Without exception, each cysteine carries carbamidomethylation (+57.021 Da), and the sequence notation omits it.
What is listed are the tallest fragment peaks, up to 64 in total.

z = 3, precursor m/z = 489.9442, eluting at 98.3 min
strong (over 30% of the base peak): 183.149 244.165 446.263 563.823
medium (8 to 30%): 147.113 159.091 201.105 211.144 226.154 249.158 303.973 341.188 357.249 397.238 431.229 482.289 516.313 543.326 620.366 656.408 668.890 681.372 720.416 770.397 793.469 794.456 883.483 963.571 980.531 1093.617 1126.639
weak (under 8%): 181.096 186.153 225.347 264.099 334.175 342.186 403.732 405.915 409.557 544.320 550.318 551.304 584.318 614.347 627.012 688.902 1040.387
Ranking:
* MPLYGLHLWLPK, probability 99%
Mods: none; Chemical formula: C73H110N16O14S; Calculated mass: 1466.8108 Da; Bonds covered: 10 of 11; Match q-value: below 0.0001
Interpreted peaks:
y(1) 147.113
W immonium 159.091
int(PL-CO) 183.149
a(2) 201.105
int(PL) 211.144
y(2)-H2O 226.154
y(2) 244.165
int(LYG) 334.175
b(3) 342.186
y(3) 357.249
y(6) 2+ 397.238
int(PLYG) 431.229
y(11) 3+ 446.263
y(8) 2+ 482.289
y(4) 543.326
y(9) 2+ 563.823
y(10) 2+ 620.366
y(5) 656.408
y(11) 2+ 668.890
int(PLYGLH) 681.372
y(6) 793.469
y(8) 963.571
y(9) 1126.639

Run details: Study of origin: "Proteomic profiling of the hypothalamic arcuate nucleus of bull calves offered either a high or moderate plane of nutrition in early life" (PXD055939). The sample was sourced from Bos taurus. Recorded for this sample: material: hypothalamic arcuate nucleus. Digested with trypsin. Instrument and fragmentation method: Q Exactive HF, HCD.